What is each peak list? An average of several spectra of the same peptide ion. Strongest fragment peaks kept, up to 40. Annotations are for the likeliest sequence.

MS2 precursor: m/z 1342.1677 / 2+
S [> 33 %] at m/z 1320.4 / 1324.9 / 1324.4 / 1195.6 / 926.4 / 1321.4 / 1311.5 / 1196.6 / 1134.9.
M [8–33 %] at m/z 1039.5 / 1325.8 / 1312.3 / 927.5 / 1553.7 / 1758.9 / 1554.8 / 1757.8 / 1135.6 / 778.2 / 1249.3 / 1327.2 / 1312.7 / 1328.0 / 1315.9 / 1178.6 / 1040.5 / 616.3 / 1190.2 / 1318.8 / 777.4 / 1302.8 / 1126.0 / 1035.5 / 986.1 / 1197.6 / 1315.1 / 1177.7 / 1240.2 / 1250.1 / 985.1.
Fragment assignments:
616.3 y6
926.4 y10
1195.6 y12
1553.7 y16
777.4 y16++
985.1 y20++
1035.5 y21++
1134.9 y23++
1249.3 y25++
1757.8 b17
1178.6 y12-NH3
1240.2 y25-H2O++
927.5 y10 iso1
1196.6 y12 iso1
1554.8 y16 iso1
1758.9 b17 iso1
Putative peptide: VSTQPTTGTQEASAELRPAAAPESGAR [90%]
Formula: C110H183N35O43
Calculated mass: 2682.3209 Da
Stretches of unproven order: V1-S2, T3-Q4, P5-T6, G8-E11, A12-E15, L16-R17, P18-A21, P22-R27

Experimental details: The origin of the sample is Rattus norvegicus. Fragmentation was done with CID. Fragment tolerance: 0.5 m/z.